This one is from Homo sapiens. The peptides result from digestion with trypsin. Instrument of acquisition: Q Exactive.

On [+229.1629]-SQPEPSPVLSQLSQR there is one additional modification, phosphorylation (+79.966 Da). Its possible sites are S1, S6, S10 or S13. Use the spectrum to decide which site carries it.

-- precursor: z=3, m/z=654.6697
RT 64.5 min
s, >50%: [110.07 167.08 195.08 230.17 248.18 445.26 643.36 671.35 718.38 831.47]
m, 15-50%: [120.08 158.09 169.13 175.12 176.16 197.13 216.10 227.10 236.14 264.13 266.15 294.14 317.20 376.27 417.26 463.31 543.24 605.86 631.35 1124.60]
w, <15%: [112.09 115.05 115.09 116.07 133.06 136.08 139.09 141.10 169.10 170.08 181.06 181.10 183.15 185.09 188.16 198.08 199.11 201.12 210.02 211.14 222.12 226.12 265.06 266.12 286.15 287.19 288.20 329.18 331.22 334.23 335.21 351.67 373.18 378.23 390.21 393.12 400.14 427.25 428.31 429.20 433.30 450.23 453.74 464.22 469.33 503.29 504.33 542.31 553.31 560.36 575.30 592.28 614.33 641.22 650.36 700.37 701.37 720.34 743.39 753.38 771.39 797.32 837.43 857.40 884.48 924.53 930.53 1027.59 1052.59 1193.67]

It is S6, and not S10, that fits y6 at 718.38, y7 at 831.47 and y8 at 930.53. Agreement with b1 at 317.20, b2 at 445.26 and b4 at 671.35 is found for S6 but not for S1. Localization to S6 is in line with y5 at 631.35, y6 at 718.38 and y7 at 831.47; localization to S13 is not. The location is S6: [+229.1629]-SQPEPS[+79.9663]PVLSQLSQR.

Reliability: almost certain, 99%
Marked peaks: 112.09 immonium R-NH3, 158.09 y1-NH3, 175.12 y1, 230.17 intact tag, 286.15 y2-NH3, 317.20 b1, 329.18 LSQ internal, 373.18 y3-NH3, 390.21 y3, 417.26 a2, 427.25 b2-H2O, 445.26 b2, 503.29 y4, 542.31 b3, 614.33 y5-NH3, 631.35 y5, 643.36 a4, 671.35 b4, 700.37 y6-H2O, 718.38 y6, 831.47 y7, 837.43 b6-H3PO4, 930.53 y8, 1027.59 y9, 1193.67 y11-H3PO4